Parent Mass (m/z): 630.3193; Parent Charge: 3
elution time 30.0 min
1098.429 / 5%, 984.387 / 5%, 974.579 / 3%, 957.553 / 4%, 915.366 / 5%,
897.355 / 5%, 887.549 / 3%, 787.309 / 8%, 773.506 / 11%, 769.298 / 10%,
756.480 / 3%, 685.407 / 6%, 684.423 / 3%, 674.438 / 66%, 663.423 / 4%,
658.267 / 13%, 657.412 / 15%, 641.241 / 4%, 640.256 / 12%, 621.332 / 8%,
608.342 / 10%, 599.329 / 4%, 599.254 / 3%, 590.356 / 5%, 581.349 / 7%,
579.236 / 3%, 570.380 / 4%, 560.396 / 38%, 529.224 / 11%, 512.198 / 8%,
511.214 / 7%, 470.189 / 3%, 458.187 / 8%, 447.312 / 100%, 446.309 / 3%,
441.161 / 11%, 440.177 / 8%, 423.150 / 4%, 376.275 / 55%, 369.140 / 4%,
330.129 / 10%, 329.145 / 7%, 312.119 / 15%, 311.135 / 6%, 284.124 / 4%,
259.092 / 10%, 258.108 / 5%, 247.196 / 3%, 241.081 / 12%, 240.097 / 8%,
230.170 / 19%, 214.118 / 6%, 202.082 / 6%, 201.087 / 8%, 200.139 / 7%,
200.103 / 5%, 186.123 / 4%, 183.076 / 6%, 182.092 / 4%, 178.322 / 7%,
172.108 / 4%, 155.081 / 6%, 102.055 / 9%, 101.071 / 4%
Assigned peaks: 376.275 y1; 447.312 y2; 560.396 y3; 674.438 y4; 773.506 y5; 887.549 y6; 974.579 y7; 200.103 b2; 329.145 b3; 458.187 b4; 529.224 b5; 658.267 b6; 787.309 b7; 915.366 b8; 657.412 y4-NH3; 756.480 y5-NH3; 957.553 y7-NH3; 182.092 b2-H2O; 183.076 b2-NH3; 311.135 b3-H2O; 312.119 b3-NH3; 440.177 b4-H2O; 441.161 b4-NH3; 511.214 b5-H2O; 512.198 b5-NH3; 640.256 b6-H2O; 641.241 b6-NH3; 769.298 b7-H2O; 897.355 b8-H2O; 984.387 b9-H2O; 1098.429 b10-H2O; 101.071 a1; 172.108 a2; 186.123 int. NV-CO; 201.087 int. AE; 202.082 int. SN; 214.118 int. NV; 240.097 int. EQ-H2O; 241.081 int. EE-H2O; 258.108 int. EQ; 259.092 int. EE; 330.129 int. AEE; 102.055 immonium E; 230.170 tag ion
Top hit: QAEEAEEQSNVNLAK(+229.16)
Posterior probability: 99%
Molecular formula: C75[13C]4H130N21[15N]O31; Share of listed intensity explained: 85%; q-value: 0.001; Measured neutral mass: 1887.936 Da; Order not fixed by the main ion series: Q1-A2

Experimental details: Sample species: Mus musculus. Experimental condition: strain: C57BL/6J; material: quadriceps muscle; extract: TiO2 phosphopeptide enrichment (acetyl-lysine flow-through); sex: female; mixed groups: young, aged, aged + Corylin, pooled reference. Proteins were subjected to digestion with trypsin. These spectra were measured on Orbitrap Fusion Lumos.